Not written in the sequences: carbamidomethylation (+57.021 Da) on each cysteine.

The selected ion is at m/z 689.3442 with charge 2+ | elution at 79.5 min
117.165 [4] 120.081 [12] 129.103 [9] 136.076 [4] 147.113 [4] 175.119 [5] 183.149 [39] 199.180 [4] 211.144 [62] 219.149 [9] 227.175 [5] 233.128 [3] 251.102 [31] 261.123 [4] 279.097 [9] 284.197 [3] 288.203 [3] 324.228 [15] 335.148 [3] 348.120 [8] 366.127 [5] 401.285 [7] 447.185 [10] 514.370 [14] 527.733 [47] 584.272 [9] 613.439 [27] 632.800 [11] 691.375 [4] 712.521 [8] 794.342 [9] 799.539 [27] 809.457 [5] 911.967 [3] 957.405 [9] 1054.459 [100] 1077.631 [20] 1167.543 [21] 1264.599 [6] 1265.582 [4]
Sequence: IPLPYCWLCR (0.99)
Modifications: only the fixed ones
Molecular formula: C64H96N16O14S2
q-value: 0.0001
Protein match: Pulmonary surfactant-associated protein B (SFTPB, P07988)
Location: 203-212
Protein's organism: Homo sapiens
Observed mass: 1376.674 Da
Residues the ladder does not order: C6-L8
Peak annotations: 136.076 (Y immonium) | 175.119 (y(1)) | 183.149 (a(2)) | 211.144 (b(2)) | 233.128 (int PY-CO) | 261.123 (int PY) | 324.228 (b(3)) | 335.148 (y(2)) | 527.733 (y(7)++) | 584.272 (y(8)++) | 632.800 (y(9)++) | 794.342 (y(5)) | 957.405 (y(6)) | 1054.459 (y(7)) | 1167.543 (y(8)) | 1264.599 (y(9))

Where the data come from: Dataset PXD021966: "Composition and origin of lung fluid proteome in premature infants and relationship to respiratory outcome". Material from Homo sapiens was analysed. Experimental condition: material: tracheal aspirate; clinical group: intubated premature infant with lung injury. Peptides were produced with trypsin as the protease. Instrument: Q Exactive; fragmentation: HCD.